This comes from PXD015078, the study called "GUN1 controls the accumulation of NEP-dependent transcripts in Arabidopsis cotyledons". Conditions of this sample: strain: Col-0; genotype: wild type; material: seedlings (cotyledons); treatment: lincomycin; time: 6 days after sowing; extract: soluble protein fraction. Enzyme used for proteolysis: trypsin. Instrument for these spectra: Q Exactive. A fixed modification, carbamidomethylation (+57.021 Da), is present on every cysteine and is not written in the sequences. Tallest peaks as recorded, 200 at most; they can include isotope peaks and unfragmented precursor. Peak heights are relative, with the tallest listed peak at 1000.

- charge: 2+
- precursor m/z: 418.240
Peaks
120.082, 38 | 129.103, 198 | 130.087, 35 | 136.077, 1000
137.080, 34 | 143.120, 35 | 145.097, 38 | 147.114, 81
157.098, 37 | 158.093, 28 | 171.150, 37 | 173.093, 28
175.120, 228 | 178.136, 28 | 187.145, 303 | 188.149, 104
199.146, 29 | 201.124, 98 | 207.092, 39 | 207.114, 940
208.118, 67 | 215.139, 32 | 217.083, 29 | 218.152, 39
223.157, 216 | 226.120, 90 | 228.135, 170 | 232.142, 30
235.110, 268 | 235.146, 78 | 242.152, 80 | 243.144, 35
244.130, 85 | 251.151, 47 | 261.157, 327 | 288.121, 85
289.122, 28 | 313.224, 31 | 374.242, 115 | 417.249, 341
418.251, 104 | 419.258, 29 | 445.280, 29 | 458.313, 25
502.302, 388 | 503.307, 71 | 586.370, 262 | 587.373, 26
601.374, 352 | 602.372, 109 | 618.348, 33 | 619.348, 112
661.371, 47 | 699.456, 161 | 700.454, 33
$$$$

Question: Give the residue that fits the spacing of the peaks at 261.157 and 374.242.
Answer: A residue mass of 113.084, that of leucine or isoleucine (L/I), matches the observed gap of 113.085.

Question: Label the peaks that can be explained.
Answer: 147.114 = y1; 261.157 = y2; 374.242 = y3; 445.280 = y4; 502.302 = y5; 601.374 = y6; 235.110 = b2; 129.103 = y1-H2O; 130.087 = y1-NH3; 244.130 = y2-NH3; 243.144 = y5-NH3²⁺; 207.114 = a2; 157.098 = int(VG); 228.135 = int(LN); 242.152 = int(GAL); 136.077 = imm(Y); 137.080 = imm(Y) M+1; 208.118 = a2 M+1; 503.307 = y5 M+1; 602.372 = y6 M+1

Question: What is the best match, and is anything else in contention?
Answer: AYVGALNK (prob. 99%)

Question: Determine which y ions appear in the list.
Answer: y1, y2, y3, y4, y5 and y6.